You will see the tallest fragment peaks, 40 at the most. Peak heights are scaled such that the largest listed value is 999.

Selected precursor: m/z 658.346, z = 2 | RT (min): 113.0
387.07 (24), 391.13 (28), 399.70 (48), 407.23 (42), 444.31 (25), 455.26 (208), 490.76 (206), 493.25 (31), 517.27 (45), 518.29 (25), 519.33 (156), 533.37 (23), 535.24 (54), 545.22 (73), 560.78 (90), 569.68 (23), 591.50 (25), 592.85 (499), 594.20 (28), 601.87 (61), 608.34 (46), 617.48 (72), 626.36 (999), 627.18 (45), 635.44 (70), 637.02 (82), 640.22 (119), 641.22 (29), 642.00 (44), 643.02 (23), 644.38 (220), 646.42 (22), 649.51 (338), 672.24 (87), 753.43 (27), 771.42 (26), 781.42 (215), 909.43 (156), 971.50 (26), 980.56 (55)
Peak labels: 407.23 is y4+, 535.24 is y5+, 672.24 is y6+, 771.42 is y7+, 971.50 is y9+, 545.22 is b3+, 644.38 is b4+, 781.42 is b5+, 909.43 is b6+, 455.26 is b6++, 980.56 is b7+, 490.76 is b7++, 519.33 is b8++, 592.85 is b9++, 626.36 is b4-H2O+, 649.51 is prec-H2O++, 627.18 is b4-H2O+ isotope
Proposed peptides:
1. (tmt)-DSIVHQAGM(ox)L [high]
Molecular formula: C53[13C]4H95N14[15N]O18S; Share of listed intensity explained: 77%; Backbone bonds with an ion: 8 of 9; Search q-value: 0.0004; Specificity: one end was not made by the enzyme

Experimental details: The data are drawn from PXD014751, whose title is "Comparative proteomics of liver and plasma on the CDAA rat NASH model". The sample was obtained from Rattus norvegicus. Protein cleavage by trypsin. Instrument: Orbitrap Fusion Lumos (fragmentation by CID). Low-resolution MS/MS; allow 0.5 m/z on fragment masses.